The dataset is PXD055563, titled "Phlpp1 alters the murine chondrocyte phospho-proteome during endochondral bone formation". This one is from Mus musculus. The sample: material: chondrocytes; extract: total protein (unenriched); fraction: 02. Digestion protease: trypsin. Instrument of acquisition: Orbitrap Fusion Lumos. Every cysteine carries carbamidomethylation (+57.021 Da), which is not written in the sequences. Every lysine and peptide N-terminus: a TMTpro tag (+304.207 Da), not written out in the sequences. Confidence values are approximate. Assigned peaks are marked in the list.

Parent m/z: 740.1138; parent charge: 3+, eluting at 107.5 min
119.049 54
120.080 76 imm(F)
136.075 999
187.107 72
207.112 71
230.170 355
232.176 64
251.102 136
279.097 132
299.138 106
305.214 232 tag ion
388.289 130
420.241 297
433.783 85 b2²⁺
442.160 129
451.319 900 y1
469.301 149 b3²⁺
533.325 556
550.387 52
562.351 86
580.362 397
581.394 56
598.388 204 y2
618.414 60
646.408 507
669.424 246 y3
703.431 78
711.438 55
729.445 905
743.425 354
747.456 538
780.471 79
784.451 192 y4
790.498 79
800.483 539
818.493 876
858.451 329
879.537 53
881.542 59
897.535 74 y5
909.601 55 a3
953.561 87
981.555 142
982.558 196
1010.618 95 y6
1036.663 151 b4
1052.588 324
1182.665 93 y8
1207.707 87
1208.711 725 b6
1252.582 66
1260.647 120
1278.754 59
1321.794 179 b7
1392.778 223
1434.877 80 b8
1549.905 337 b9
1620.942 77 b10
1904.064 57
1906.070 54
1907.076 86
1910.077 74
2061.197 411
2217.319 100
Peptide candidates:
1) KEAVGDLLDAFK [very strong, 99%]
Modified residues: only the fixed ones
Formula: C83[13C]21H171N17[15N]6O28
Precursor mass error: +0.2 ppm
Neutral mass: 2217.320 Da
Order not fixed by the main ion series: K1-E2, G5-D6
Probable second peptide in the scan: DLLTAYYDVDYEK [z=3] - b2 (533.325), y2 (580.362), b3 (646.408), y3 (743.425), b4 (747.456), b5 (818.493), y4 (858.451), b6 (981.555)